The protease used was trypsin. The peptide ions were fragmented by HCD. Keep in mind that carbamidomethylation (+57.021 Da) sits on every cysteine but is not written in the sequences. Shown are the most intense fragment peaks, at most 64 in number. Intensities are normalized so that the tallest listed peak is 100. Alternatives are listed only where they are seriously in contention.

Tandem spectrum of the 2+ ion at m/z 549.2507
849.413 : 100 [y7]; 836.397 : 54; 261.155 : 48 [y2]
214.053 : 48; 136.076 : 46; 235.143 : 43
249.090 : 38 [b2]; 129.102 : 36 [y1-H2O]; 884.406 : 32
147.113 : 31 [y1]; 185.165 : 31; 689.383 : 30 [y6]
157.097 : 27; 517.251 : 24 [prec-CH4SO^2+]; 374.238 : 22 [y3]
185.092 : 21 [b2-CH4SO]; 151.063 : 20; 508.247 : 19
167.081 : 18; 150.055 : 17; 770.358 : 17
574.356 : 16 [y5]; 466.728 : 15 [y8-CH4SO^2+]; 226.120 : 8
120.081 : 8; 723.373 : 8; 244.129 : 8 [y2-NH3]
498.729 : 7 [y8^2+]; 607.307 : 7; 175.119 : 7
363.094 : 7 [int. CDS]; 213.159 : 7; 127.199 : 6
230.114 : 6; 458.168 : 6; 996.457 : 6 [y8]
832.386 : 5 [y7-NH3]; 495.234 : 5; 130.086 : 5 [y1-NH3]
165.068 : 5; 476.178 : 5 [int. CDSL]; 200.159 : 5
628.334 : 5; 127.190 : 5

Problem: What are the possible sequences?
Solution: TM(ox)CDSLLNK
Confidence in the match: 99%

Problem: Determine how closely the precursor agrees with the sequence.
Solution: Calc. m/z 549.2519, error -2.2 ppm.